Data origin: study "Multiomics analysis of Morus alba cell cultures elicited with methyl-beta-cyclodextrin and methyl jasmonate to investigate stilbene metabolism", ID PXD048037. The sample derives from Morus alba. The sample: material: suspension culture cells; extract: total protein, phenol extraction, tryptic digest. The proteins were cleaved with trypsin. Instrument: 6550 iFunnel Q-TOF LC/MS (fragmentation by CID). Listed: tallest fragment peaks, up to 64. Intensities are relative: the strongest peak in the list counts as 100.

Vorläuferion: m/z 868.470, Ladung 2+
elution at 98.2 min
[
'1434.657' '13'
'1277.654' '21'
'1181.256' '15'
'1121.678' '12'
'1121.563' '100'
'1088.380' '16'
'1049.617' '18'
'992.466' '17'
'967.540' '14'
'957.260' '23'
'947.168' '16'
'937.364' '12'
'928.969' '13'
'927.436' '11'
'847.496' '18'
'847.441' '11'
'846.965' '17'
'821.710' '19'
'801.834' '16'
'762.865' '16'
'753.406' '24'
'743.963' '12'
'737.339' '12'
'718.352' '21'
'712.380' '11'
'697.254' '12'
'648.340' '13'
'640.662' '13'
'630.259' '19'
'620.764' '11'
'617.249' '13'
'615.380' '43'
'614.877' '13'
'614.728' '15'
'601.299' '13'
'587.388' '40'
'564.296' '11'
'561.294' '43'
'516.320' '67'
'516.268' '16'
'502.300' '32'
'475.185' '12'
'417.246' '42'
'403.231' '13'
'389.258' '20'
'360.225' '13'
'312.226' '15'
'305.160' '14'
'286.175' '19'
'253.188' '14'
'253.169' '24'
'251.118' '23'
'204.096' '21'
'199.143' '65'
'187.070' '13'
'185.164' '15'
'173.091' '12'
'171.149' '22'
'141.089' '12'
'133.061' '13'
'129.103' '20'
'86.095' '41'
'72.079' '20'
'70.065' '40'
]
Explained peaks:
648.340	y6
1121.563	y11
561.294	y11^2+
1277.654	y13
199.143	b2
312.226	b3
516.320	b5
615.380	b6
129.103	y1-18
171.149	a2
587.388	a6
360.225	VLF internal
417.246	VLFG internal
70.065	imm(P)
72.079	imm(V)
86.095	imm(L/I)
Leading candidate: VVLFGVPGAFTPTCSLK
Probability correct: 55%
Observed mass: 1734.925 Da